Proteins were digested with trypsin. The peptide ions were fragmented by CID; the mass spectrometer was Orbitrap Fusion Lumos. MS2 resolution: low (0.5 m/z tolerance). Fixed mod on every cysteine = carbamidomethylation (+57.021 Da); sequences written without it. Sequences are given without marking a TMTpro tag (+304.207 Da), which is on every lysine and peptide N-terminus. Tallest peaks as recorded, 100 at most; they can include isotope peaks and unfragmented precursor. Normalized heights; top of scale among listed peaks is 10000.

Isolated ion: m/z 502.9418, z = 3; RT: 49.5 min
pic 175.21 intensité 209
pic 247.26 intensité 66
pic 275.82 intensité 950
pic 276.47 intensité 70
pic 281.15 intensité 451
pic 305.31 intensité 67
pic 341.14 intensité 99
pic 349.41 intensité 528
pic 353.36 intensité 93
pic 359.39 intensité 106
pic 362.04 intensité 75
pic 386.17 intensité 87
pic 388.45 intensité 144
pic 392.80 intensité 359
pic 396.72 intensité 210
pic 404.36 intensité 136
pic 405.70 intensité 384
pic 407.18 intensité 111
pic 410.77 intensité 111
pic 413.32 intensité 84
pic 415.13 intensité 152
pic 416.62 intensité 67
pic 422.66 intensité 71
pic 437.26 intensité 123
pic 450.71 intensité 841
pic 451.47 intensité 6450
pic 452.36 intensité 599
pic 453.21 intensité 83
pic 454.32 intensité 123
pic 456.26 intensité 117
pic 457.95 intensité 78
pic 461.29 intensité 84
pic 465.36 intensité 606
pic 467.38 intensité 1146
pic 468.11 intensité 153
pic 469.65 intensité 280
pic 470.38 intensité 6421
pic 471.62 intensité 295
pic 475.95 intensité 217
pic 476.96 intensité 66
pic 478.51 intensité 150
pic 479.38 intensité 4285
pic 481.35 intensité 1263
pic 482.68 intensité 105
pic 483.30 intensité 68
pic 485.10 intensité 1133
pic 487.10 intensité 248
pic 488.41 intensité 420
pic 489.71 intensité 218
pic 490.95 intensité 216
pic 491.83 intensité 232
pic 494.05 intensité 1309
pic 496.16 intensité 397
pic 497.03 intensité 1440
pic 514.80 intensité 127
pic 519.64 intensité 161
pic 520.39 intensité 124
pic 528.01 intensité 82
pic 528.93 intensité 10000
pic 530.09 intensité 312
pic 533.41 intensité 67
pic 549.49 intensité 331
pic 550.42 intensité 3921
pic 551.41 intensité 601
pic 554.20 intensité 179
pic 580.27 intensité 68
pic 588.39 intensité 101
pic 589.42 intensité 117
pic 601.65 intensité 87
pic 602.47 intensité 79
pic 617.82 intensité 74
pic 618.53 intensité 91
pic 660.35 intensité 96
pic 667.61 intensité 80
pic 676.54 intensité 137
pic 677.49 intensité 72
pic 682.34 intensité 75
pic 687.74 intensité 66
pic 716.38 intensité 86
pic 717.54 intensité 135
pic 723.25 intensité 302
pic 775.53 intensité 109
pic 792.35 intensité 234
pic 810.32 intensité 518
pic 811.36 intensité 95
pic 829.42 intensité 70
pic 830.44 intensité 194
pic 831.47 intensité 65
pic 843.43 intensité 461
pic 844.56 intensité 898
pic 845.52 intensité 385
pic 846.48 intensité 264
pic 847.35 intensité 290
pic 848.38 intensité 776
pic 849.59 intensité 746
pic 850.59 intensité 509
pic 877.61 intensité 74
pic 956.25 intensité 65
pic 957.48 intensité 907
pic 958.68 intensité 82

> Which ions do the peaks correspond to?
528.93  b6 2+
451.47  y1
470.38  b5-H2O 2+
479.38  b5 2+
550.42  y2
497.03  prec-H2O 3+
275.82  y2 2+
957.48  b5
465.36  b1
551.41  y2 13C
452.36  y1 13C
349.41  y3 2+
810.32  b4
405.70  b4 2+
392.80  y4 2+
723.25  b3
792.35  b4-H2O
396.72  b4-H2O 2+
811.36  b4 13C
958.68  b5 13C

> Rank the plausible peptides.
{"CEESFVK": "98%"}

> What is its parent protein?
DENN domain-containing protein 1B (DENND1B, Q6P3S1), residues 356 to 362; the same sequence is also encoded elsewhere (other genes: 1).

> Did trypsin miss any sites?
It has none.

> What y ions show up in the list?
y1, y2, y3 and y4.